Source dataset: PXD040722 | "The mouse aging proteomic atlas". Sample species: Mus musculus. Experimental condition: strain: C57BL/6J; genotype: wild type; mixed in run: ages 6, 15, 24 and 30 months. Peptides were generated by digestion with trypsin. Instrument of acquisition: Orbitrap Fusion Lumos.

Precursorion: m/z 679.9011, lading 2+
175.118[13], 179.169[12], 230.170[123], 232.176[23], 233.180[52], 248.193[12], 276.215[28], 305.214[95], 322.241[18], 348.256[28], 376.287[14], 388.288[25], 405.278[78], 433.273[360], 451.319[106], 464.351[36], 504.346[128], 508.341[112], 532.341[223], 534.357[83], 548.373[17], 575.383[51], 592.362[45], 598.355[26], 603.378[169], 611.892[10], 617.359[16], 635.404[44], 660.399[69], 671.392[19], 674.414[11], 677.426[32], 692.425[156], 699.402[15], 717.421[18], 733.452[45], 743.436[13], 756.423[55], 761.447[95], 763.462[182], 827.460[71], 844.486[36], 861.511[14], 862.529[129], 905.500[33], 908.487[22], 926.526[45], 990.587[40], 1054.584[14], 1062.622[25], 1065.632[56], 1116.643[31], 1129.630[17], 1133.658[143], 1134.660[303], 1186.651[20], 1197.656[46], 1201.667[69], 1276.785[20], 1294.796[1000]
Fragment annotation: 305.214 cleaved tag, 405.278 a1, 433.273 b1, 451.319 y1, 504.346 a2, 532.341 b2, 534.357 y2-CH4SO, 575.383 a3, 598.355 y2, 603.378 b3, 635.404 y3-CH4SO, 660.399 b4, 671.392 precursor-NH3++, 692.425 y4-CH4SO, 699.402 y3, 733.452 a5, 743.436 b5-H2O, 756.423 y4, 761.447 b5, 763.462 y5-CH4SO, 827.460 y5, 844.486 b6-CH4SO, 862.529 y6-CH4SO, 908.487 b6, 926.526 y6
Rank 1: (tmtpro)-QVAGTM(ox)K(tmtpro)
Conf.: 99%
Modifications: a TMTpro tag on the N-terminus, oxidation on M6 and a TMTpro tag on K7; Calculated mass: 1357.7885 Da; Error: -0.6 ppm; Backbone bonds with an ion: 6 of 6; Protein match: ATP synthase F(1) complex subunit alpha, mitochondrial (Atp5f1a, Q03265); Location: 428-434; Organism: Mus musculus; Observed mass: 1357.788 Da